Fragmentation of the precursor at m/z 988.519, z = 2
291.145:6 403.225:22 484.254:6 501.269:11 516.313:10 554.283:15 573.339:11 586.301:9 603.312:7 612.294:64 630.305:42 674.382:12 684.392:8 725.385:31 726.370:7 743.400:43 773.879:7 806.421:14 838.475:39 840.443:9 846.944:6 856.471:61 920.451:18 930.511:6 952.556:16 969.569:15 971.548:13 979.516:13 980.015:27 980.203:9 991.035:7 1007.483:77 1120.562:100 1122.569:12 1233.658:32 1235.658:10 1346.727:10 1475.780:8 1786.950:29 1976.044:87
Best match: TAINTELILSDMTGILDR - very high
PTMs: none | Chemical formula: C84H146N22O30S | Theoretical neutral mass: 1975.0296 Da | Explained intensity: 83% | Backbone bonds with an ion: 10 of 17 | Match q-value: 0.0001 | Observed mass: 1975.023 Da
Peaks accounted for: 403.23 (y3+), 501.27 (b5+), 516.31 (y4+), 573.34 (y5+), 612.29 (b6-H2O+), 630.31 (b6+), 674.38 (y6+), 725.39 (b7-H2O+), 726.37 (b7-NH3+), 743.40 (b7+), 838.48 (b8-H2O+), 856.47 (b8+), 920.45 (y8+), 969.57 (b9+), 979.52 (p-H2O++), 980.02 (p-NH3++), 1007.48 (y9+), 1120.56 (y10+), 1233.66 (y11+), 1346.73 (y12+), 1475.78 (y13+), 1786.95 (y16-NH3+), 1976.04 (p+)

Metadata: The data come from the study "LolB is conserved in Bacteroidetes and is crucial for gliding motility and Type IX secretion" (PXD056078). The specimen is from Flavobacterium johnsoniae. Digestion was done with trypsin. Tandem mass spectra were obtained on timsTOF Pro.